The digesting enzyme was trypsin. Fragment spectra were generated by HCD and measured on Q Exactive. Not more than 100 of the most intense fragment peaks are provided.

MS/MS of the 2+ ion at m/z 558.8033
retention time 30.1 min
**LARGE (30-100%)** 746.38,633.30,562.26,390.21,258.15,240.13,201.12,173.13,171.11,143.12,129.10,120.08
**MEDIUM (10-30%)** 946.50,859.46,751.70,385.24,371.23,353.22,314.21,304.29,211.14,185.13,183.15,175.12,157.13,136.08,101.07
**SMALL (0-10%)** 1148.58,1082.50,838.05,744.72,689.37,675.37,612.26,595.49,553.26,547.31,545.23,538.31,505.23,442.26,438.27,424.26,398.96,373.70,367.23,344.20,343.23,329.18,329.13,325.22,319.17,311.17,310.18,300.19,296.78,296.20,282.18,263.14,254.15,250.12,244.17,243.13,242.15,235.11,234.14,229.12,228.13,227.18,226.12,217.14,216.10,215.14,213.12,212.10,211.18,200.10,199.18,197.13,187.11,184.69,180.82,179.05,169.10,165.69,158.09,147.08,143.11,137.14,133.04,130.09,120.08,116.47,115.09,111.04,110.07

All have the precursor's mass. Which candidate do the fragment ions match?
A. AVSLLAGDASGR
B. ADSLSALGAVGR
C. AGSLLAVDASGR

AVSLLAGDASGR, labeled A.

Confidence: confident
Assigned peaks:
143.12: a(2)
157.13: int. LA-CO
158.09: y(1)-NH3
169.10: int. VS-H2O
171.11: b(2)
173.13: int. SL-CO
175.12: y(1)
185.13: int. LA
187.11: int. VS
199.18: int. LL-CO
201.12: int. SL
216.10: int. ASG
227.18: int. LL
240.13: b(3)-H2O
242.15: int. LAG
258.15: b(3)
282.18: int. VSL-H2O
296.20: int. SLL-H2O
300.19: int. VSL
314.21: int. SLL
319.17: y(3)
343.23: a(4)
353.22: b(4)-H2O
371.23: b(4)
373.70: y(8)++
385.24: int. SLLA
390.21: y(4)
505.23: y(5)
545.23: y(6)-NH3
562.26: y(6)
633.30: y(7)
746.38: y(8)
859.46: y(9)
946.50: y(10)